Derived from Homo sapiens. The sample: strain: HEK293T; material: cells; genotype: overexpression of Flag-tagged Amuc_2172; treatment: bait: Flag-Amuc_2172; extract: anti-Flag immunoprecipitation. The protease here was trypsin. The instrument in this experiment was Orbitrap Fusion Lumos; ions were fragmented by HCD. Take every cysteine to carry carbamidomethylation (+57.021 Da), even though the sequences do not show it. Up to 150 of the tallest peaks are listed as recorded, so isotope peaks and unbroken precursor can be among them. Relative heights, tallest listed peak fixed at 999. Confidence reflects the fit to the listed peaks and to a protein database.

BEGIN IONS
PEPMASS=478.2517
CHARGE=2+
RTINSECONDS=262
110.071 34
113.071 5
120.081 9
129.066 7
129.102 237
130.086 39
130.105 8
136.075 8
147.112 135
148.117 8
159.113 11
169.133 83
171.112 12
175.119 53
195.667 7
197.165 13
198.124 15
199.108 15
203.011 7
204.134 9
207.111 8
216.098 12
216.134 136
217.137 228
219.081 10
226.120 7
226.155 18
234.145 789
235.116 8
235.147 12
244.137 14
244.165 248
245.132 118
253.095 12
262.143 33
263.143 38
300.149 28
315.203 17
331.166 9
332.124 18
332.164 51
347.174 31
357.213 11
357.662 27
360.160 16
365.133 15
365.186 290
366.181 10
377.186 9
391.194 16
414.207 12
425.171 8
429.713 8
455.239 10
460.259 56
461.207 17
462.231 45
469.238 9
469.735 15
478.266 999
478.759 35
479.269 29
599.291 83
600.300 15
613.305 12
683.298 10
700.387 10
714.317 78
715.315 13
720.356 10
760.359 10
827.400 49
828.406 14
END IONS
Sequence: KLDHATDR (0.90)
Modifications: none
Calculated mass: 954.4883 Da
Explained intensity: 11%
Cleavages seen: 6 of 7
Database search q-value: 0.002
Protein: Dystonin (DST, Q03001)
Species: Homo sapiens
Labelled peaks:
| m/z | ion |
|---|---|
| 599.291 | y5 |
| 714.317 | y6 |
| 175.119 | y1 |
| 827.400 | y7 |
| 462.231 | y4 |
| 110.071 | H immonium |
| 300.149 | y5²⁺ |
| 357.662 | y6²⁺ |
| 391.194 | y3 |
| 469.735 | prec-NH3²⁺ |
| 828.406 | y7 iso1 |
| 715.315 | y6 iso1 |
| 414.207 | y7²⁺ |
| 357.213 | b3 |